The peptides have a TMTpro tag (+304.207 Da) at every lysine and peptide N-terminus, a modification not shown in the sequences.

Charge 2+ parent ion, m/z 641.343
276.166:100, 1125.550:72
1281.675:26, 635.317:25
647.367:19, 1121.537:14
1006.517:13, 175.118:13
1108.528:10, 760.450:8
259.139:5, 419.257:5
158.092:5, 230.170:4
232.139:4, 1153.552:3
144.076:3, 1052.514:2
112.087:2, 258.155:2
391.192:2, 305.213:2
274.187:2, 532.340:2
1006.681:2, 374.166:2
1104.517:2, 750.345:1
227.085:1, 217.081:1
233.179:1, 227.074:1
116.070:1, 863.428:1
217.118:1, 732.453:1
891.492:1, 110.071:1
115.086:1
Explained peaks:
y1 175.118
y2 276.166
y3 391.192
y5 635.317
y6 750.345
y7 863.428
b1 419.257
b2 532.340
b3 647.367
b4 760.450
b5 891.492
b6 1006.517
y1-NH3 158.092
y2-H2O 258.155
y2-NH3 259.139
y3-NH3 374.166
a4 732.453
prec 1281.675
internal-DT 217.081
R-NH3 immonium 112.087
cleaved tag 305.213
Putative peptide: NLDLMDTR (0.99)
Modifications: only the fixed ones; Molecular formula: C47[13C]7H93N13[15N]2O18S; Explained intensity: 65%; Backbone bonds with an ion: 7 of 7; Observed mass: 1280.671 Da; Order not shown by the fragments: none

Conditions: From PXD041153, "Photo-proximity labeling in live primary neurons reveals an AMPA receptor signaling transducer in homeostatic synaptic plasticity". Sample details: organism: Rattus norvegicus; material: primary neurons. Digestion protease: trypsin. Measurements were performed with Orbitrap Exploris 480 as the instrument. These are deconvoluted peaks, so an ion of higher charge, the precursor included, can appear at its 1+ m/z.